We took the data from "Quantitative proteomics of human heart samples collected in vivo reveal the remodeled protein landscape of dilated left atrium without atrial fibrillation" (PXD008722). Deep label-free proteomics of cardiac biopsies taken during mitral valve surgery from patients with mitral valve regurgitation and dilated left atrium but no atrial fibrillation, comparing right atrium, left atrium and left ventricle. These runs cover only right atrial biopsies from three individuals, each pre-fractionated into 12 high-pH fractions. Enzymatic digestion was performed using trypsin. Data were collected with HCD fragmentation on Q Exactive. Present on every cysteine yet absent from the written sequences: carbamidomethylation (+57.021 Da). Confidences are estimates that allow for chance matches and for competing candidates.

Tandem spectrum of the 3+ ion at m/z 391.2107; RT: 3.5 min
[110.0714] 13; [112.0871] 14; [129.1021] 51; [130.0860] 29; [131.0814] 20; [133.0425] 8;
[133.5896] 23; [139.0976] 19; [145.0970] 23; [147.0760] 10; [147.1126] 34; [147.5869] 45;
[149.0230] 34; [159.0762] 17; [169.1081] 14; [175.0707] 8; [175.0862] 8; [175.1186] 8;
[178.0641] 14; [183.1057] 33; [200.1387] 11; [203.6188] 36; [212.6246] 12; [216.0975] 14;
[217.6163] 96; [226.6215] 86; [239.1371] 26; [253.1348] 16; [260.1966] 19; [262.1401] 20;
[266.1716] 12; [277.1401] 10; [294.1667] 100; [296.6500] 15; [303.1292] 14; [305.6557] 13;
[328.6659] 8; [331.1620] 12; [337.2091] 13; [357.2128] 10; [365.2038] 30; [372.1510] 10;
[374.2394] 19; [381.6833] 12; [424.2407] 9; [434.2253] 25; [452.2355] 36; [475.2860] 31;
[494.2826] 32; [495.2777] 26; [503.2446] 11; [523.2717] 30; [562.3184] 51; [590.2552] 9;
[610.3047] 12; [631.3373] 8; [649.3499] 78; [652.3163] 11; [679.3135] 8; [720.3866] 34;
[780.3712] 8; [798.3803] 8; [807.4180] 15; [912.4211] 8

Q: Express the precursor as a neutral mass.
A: First m/z − 1.00728, then × 3: 1170.610 Da.

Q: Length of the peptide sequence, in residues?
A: It has 11 residues.

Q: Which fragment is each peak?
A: 110.0714 = imm. H; 112.0871 = imm. R-NH3; 129.1021 = y1-H2O; 130.0860 = y1-NH3; 131.0814 = int. AS-CO; 147.0760 = int. SS-CO; 147.1126 = y1; 147.5869 = b2++; 159.0762 = int. AS; 175.0707 = int. SS; 183.1057 = b3++; 216.0975 = int. TN; 217.6163 = b4-H2O++; 226.6215 = b4++; 253.1348 = b5-H2O++; 260.1966 = y2; 262.1401 = b5++; 266.1716 = a2; 277.1401 = b2-NH3; 294.1667 = b2; 296.6500 = b6-H2O++; 303.1292 = int. STN; 305.6557 = b6++; 337.2091 = a3; 357.2128 = y3-NH3; 365.2038 = b3; 374.2394 = y3; 424.2407 = a4; 434.2253 = b4-H2O; 452.2355 = b4; 475.2860 = y4; 495.2777 = a5; 523.2717 = b5; 562.3184 = y5; 610.3047 = b6; 631.3373 = y6-H2O; 649.3499 = y6; 720.3866 = y7; 780.3712 = b8-H2O; 798.3803 = b8; 807.4180 = y8; 912.4211 = b9

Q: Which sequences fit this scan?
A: RHASASSTNLK 99%